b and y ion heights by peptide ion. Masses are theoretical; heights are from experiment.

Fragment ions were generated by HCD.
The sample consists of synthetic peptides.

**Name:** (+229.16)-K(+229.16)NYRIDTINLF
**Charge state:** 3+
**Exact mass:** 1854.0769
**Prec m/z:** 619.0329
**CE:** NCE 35
m/z        intensidad asignación
--------------------------------
166.086    0.14       y1+
279.170    0.07       y2+
294.218    0.01       b1++
510.821    0.02       b4++
624.877    0.22       b6++
675.401    0.15       b7++
731.943    0.16       b8++
788.964    1.00       b9++
845.506    0.06       b10++

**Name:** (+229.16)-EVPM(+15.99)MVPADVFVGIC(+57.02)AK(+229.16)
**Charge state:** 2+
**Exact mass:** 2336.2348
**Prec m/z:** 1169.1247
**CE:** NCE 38
m/z        intensidad asignación
--------------------------------
359.213    1.00       b1+
376.276    0.25       y1+
447.313    0.14       y2+
458.281    0.83       b2+
555.334    0.06       b3+
607.344    0.31       y3+
702.369    0.07       b4+
703.389    0.02       y11++
720.428    0.08       y4+
777.449    0.41       y5+
833.410    0.13       b5+
876.517    0.14       y6+
932.478    0.13       b6+
940.488    0.02       y15++
1023.586   0.14       y7+
1122.654   0.13       y8+
1237.681   0.04       y9+
1405.771   0.27       y11+
1504.839   0.02       y12+

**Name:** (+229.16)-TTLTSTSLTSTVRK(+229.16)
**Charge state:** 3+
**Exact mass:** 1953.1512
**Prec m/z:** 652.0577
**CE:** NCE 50
m/z        intensidad asignación
--------------------------------
266.692    0.01       y2++
316.226    0.03       y3++
331.218    0.63       b1+
366.750    0.02       y4++
376.276    0.91       y1+
410.266    0.02       y5++
432.266    1.00       b2+
460.790    0.01       y6++
532.377    0.05       y2+
545.350    0.73       b3+
611.372    0.01       y9++
631.445    0.04       y3+
646.397    0.50       b4+
732.493    0.02       y4+
733.429    0.26       b5+
819.525    0.06       y5+
834.477    0.13       b6+
920.573    0.07       y6+
921.509    0.13       b7+
1033.657   0.04       y7+
1120.689   0.06       y8+
1135.641   0.02       b9+
1221.736   0.04       y9+
1308.768   0.06       y10+
1323.720   0.02       b11+
1409.816   0.05       y11+
1422.789   0.02       b12+
1522.900   0.01       y12+

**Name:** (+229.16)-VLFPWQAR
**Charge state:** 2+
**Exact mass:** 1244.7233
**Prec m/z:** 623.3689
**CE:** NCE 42
m/z        intensidad asignación
--------------------------------
175.119    0.51       y1+
246.156    0.10       y2+
329.239    0.65       b1+
374.215    0.07       y3+
442.323    0.73       b2+
560.294    0.05       y4+
589.391    1.00       b3+
657.347    0.33       y5+
686.444    0.04       b4+
804.415    0.16       y6+
872.523    0.08       b5+
917.499    0.26       y7+
1000.582   0.02       b6+

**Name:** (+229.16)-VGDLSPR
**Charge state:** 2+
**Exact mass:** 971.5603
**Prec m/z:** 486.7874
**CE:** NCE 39
m/z        intensidad asignación
--------------------------------
175.119    0.17       y1+
272.172    0.11       y2+
329.239    0.10       b1+
359.204    0.05       y3+
386.260    0.06       b2+
472.288    1.00       y4+
501.287    0.93       b3+
587.315    0.02       y5+
614.371    0.16       b4+
644.336    0.08       y6+
701.403    0.19       b5+

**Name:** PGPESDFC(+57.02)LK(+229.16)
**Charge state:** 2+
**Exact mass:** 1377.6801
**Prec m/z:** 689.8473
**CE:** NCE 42
m/z        intensidad asignación
--------------------------------
155.081    0.79       b2+
252.134    0.07       b3+
376.276    1.00       y1+
381.177    0.12       b4+
489.360    0.60       y2+
583.236    0.05       b6+
649.390    0.58       y3+
796.459    0.43       y4+
911.486    0.19       y5+
998.518    0.24       y6+
1127.560   0.09       y7+

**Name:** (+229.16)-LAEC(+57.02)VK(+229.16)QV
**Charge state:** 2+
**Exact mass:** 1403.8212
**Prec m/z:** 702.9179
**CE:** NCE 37
m/z        intensidad asignación
--------------------------------
343.254    1.00       b1+
414.291    0.54       b2+
543.334    0.48       b3+
580.349    0.83       b6++
603.403    0.73       y3+
644.378    0.65       b7++
702.471    0.23       y4+
802.433    0.48       b5+
862.502    0.39       y5+
991.544    0.28       y6+
1062.582   0.76       y7+
1159.691   0.05       b6+

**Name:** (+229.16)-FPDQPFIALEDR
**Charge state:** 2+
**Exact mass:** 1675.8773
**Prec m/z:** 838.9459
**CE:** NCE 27
m/z        intensidad asignación
--------------------------------
175.119    0.41       y1+
290.146    0.23       y2+
377.239    1.00       b1+
419.188    0.02       y3+
474.291    0.02       b2+
532.273    0.02       y4+
589.318    0.66       b3+
603.310    0.03       y5+
650.830    0.04       y11++
716.394    0.01       y6+
717.377    0.10       b4+
960.515    0.05       y8+
961.498    0.05       b6+
1074.582   0.02       b7+
1088.573   0.17       y9+
1145.619   0.02       b8+
1300.653   0.16       y11+
1387.746   0.02       b10+
1502.773   0.02       b11+